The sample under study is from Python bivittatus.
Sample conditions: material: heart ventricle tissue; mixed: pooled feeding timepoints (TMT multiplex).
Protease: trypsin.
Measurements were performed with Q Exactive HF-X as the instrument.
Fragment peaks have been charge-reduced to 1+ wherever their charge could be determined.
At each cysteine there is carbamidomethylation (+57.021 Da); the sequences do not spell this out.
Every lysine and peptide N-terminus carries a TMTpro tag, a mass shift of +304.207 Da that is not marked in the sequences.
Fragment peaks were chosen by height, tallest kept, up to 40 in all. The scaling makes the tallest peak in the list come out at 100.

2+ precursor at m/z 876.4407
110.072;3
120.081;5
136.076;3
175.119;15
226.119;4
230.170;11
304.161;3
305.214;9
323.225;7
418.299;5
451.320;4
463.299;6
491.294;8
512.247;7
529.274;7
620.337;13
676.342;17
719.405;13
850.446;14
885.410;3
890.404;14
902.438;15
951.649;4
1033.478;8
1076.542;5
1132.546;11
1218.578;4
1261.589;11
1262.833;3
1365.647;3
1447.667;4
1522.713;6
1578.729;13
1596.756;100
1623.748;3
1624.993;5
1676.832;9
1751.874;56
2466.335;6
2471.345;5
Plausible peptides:
- WEVMPEFPQER (prob. 0.99)
Modifications: only the fixed ones; Theoretical neutral mass: 1750.8673 Da; Mass error: -0.3 ppm; Matched intensity: 51%; Stretches of unproven order: P5-E6, P8-Q9
Identified fragments: 175.119 -> y(1) +R, 304.161 -> y(2) +E, 529.274 -> y(4) +PQ, 676.342 -> y(5) +F, 902.438 -> y(7) +PE, 1033.478 -> y(8) +M, 1132.546 -> y(9) +V, 1261.589 -> y(10) +E, 491.294 -> b(1) +W, 620.337 -> b(2) +E, 719.405 -> b(3) +V, 850.446 -> b(4) +M, 1076.542 -> b(6) +PE, 512.247 -> y(4)-NH3, 885.410 -> y(7)-NH3, 463.299 -> a(1), 1751.874 -> prec, 120.081 -> imm(F), 305.214 -> whole tag